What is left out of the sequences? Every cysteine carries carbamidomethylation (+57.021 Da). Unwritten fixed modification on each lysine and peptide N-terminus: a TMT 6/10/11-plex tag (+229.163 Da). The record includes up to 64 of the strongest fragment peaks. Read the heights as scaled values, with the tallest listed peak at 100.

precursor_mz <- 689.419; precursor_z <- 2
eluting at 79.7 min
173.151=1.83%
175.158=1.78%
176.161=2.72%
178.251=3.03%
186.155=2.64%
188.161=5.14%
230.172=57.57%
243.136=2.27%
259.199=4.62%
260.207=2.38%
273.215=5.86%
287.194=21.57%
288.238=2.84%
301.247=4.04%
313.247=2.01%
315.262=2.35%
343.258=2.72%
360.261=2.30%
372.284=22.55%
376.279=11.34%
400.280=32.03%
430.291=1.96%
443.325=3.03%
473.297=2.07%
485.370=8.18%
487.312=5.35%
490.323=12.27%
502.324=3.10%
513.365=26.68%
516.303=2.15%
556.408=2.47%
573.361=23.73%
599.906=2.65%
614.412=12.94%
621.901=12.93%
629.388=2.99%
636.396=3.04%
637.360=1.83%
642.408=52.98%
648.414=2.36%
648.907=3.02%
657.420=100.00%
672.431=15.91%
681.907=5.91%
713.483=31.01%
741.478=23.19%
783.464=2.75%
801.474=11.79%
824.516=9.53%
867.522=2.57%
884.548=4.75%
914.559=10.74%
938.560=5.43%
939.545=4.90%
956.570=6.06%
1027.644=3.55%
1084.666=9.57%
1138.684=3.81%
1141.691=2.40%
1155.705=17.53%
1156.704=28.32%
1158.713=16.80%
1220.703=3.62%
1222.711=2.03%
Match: GLLEVM[Oxidation]NK (high)
Modified residues: oxidation on M6
Formula: C55[13C]8H110N12[15N]2O17S
Intensity explained: 71%
Cleavages seen: 7 of 7
Protein's organism: Desulfitobacterium hafniense
Interpreted peaks: 230.172: tag ion | 259.199: a1 | 287.194: b1 | 372.284: a2 | 376.279: y1 | 400.280: b2 | 473.297: y2-NH3 | 485.370: a3 | 490.323: y2 | 513.365: b3 | 573.361: y3-CH4SO | 614.412: a4 | 637.360: y3 | 642.408: b4 | 657.420: prec-CH4SO++ | 672.431: y4-CH4SO | 713.483: a5 | 741.478: b5 | 801.474: y5-CH4SO | 824.516: b6-CH4SO | 914.559: y6-CH4SO | 938.560: b7-CH4SO | 1027.644: y7-CH4SO

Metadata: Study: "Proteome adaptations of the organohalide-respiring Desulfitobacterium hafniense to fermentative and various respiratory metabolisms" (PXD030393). The sample was obtained from Desulfitobacterium hafniense DCB-2. The sample: strain: DCB-2; material: cells; extract: OFF-Gel peptide fraction; fraction: 07. Proteolysis: trypsin. Fragmentation was carried out by HCD, with Orbitrap Fusion Lumos as the instrument.